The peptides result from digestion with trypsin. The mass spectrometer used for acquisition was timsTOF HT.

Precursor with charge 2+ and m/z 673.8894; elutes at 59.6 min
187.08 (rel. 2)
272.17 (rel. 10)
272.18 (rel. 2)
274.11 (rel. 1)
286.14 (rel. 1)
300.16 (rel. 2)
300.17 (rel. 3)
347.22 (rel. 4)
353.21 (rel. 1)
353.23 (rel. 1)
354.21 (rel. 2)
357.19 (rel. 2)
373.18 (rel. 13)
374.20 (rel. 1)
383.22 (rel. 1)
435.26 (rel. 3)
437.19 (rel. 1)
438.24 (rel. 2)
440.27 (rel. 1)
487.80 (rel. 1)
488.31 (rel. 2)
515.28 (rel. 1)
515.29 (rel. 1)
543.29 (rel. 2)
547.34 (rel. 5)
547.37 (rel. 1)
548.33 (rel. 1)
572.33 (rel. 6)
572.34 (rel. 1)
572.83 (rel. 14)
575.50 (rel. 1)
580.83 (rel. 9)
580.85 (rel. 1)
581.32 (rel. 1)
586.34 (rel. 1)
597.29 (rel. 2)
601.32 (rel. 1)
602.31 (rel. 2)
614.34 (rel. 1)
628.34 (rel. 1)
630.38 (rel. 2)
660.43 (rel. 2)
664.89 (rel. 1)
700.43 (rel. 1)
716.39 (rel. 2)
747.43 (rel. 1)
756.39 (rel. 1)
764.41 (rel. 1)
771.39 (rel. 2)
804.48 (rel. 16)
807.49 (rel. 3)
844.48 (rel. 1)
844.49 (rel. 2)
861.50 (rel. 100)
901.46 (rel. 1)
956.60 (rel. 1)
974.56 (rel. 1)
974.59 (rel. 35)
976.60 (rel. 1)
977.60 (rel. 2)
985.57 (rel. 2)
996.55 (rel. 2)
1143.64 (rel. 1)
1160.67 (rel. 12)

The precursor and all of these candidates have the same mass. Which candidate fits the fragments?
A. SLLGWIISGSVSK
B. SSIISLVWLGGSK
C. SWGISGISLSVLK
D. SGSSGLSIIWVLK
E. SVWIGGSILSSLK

Pick E, SVWIGGSILSSLK. Matched b and y ions stand at 1 for A, 2 for B, 2 for C, 1 for D and 12 for E.

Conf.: confident, 99%
Fragment ions: 861.50 y9, 974.59 y10, 804.48 y8, 373.18 b3, 1160.67 y11, 580.83 y11^2, 572.33 y11-NH3^2, 547.34 y5, 347.22 y3, 300.17 int. WI, 357.19 int. WIG, 488.31 y10^2 13C, 543.29 b5, 660.43 y6, 630.38 y12^2, 487.80 y10^2, 664.89 parent-H2O^2, 844.48 y9-NH3, 1143.64 y11-NH3